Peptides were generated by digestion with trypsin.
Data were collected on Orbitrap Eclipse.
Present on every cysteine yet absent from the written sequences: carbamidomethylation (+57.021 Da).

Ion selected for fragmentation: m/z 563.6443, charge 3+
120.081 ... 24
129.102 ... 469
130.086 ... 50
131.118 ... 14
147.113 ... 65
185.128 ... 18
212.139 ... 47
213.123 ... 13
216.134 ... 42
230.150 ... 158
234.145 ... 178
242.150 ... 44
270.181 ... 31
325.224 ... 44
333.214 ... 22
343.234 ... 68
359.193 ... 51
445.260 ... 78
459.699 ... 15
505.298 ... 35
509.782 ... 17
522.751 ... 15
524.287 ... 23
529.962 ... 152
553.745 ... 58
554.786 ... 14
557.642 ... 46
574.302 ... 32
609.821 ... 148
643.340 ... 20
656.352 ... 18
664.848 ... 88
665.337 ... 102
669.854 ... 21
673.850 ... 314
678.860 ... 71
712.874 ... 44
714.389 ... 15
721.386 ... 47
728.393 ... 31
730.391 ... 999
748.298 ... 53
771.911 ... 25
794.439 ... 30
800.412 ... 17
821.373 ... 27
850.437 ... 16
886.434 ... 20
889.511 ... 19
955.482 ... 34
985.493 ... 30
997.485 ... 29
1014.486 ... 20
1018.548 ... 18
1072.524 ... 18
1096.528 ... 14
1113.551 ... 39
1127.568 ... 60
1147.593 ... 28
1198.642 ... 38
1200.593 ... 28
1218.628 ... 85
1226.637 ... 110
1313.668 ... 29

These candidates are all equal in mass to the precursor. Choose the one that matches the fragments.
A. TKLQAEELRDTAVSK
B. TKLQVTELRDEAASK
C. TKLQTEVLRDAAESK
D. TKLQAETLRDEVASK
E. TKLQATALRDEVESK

The answer is A, TKLQAEELRDTAVSK. For the b and y ions, the match counts are 22 for A, 11 for B, 11 for C, 16 for D and 13 for E.

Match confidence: 0.99
Fragment annotation: y1-H2O = 129.102, y1-NH3 = 130.086, y1 = 147.113, b2-H2O = 212.139, b2-NH3 = 213.123, y2-H2O = 216.134, b2 = 230.150, y2 = 234.145, int LQ = 242.150, b3-H2O = 325.224, y3 = 333.214, b3 = 343.234, int TAVS = 359.193, y8^2+ = 445.260, y5 = 505.298, y9^2+ = 509.782, y14^3+ = 529.962, precursor-H2O^3+ = 557.642, y10^2+ = 574.302, y11^2+ = 609.821, b11^2+ = 643.340, y12-H2O^2+ = 664.848, y12-NH3^2+ = 665.337, b12-H2O^2+ = 669.854, y12^2+ = 673.850, b12^2+ = 678.860, y13-H2O^2+ = 721.386, b13^2+ = 728.393, y13^2+ = 730.391, b14^2+ = 771.911, y14^2+ = 794.439, b7 = 800.412, y8 = 889.511, y9 = 1018.548, y10 = 1147.593, y11 = 1218.628